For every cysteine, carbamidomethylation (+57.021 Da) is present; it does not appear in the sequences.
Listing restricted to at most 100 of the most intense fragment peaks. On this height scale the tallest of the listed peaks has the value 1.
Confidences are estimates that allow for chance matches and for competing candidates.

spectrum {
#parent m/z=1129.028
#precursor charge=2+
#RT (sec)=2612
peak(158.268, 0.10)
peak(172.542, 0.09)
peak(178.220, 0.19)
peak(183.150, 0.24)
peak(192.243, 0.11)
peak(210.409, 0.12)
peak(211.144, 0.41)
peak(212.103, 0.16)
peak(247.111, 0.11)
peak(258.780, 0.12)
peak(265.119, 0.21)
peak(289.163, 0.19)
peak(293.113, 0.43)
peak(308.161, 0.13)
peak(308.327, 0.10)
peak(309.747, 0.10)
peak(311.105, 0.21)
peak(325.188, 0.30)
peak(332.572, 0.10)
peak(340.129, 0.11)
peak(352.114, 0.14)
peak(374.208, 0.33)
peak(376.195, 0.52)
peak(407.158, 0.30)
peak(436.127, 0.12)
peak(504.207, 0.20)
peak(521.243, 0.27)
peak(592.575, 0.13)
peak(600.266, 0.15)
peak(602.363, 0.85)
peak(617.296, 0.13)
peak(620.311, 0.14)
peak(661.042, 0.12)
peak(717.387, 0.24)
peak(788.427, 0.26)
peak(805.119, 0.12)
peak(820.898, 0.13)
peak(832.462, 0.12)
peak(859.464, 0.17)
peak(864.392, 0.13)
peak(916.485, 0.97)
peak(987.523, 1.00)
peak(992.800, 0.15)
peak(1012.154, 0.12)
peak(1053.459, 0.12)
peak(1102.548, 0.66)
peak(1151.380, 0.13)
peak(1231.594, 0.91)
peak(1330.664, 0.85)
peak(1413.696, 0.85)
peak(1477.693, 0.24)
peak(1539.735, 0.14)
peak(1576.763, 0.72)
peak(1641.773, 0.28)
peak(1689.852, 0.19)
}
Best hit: YENPLYM(ox)VEDAGAADLISGGR [near certain]
Theoretical neutral mass: 2256.0369 Da
Intensity explained: 79%
Bonds covered: 16 of 20
Source protein: Luciferase family protein (Fjoh_3196, A5FF09)
Residues: 84-104
Neutral mass: 2256.041 Da
Peaks accounted for:
mz,ion
289.163,y3
376.195,y4
602.363,y6
717.387,y7
788.427,y8
859.464,y9
916.485,y10
987.523,y11
1102.548,y12
1231.594,y13
1330.664,y14
1477.693,y15
293.113,b2
407.158,b3
504.207,b4
617.296,b5
1413.696,y15-CH4SO
1576.763,y16-CH4SO
1689.852,y17-CH4SO
600.266,b5-NH3
265.119,a2
183.150,int. PL-CO
211.144,int. PL
212.103,int. NP
247.111,int. M(ox)V
311.105,int. YM(ox)
325.188,int. NPL
374.208,int. PLY
521.243,int. PLYM(ox)
620.311,int. PLYM(ox)V

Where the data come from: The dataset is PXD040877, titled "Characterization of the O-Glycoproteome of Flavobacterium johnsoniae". Sample: Flavobacterium johnsoniae UW101. Conditions of this sample: strain: UW101; extract: SDS-PAGE gel bands, trypsin digest. Protein cleavage by trypsin. The instrument in this experiment was Orbitrap Fusion Lumos.